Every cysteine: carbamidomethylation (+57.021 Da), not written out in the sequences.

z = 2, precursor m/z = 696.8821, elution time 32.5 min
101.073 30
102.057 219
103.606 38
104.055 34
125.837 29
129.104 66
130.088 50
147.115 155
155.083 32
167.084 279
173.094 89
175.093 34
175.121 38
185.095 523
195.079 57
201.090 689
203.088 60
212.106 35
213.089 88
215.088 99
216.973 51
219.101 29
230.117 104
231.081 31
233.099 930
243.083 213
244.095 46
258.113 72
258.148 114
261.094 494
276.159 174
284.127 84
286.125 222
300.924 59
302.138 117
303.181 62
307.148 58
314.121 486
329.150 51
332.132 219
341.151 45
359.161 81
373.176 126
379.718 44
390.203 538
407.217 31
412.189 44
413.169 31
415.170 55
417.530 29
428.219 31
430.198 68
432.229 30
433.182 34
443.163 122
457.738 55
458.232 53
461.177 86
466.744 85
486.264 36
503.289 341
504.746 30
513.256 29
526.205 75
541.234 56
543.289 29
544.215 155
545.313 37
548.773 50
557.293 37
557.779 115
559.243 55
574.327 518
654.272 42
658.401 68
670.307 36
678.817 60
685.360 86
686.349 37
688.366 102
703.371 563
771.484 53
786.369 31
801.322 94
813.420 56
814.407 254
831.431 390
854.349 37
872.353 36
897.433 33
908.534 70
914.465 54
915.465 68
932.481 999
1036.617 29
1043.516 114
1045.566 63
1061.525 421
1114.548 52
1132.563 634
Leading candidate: NNQQHILLEQR
Assignment confidence: 90%
Lower-ranked matches: none
Modified residues: none
Molecular formula: C58H97N21O19
Theoretical neutral mass: 1391.7270 Da
Backbone bonds with an ion: 8 of 10
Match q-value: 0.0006
Source protein: Chromosome partition protein Smc (smc, A0AAW9JV18)
Position in protein: 915-925
Taxon: Carnobacterium maltaromaticum
Residues whose order the peaks leave open: N1-Q3
Annotated peaks:
m/z 101.073: immonium Q
m/z 102.057: immonium E
m/z 175.121: y1
m/z 303.181: y2
m/z 432.229: y3
m/z 545.313: y4
m/z 574.327: y9-17(2+)
m/z 658.401: y5
m/z 688.366: prec-17(2+)
m/z 771.484: y6
m/z 831.431: b7-17
m/z 908.534: y7
m/z 1036.617: y8
Likely co-fragmented peptide: EMAETQEALNEK, 2+, precursor 696.83. Ions: y1 147.115, b2 261.094, y2 276.159, b3 332.132, y3 390.203, b4 461.177, y4 503.289, y6 703.371, y8 932.481, y9 1061.525, y10 1132.563

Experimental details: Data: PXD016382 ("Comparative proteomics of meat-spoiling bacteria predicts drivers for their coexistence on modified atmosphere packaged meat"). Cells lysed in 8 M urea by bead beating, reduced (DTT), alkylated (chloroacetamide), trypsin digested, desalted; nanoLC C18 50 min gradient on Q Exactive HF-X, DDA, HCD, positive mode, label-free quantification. The sample: material: bacterial cells; medium: meat simulation medium; time: exponential growth phase. Protein cleavage by trypsin. These are HCD spectra acquired on Q Exactive HF-X.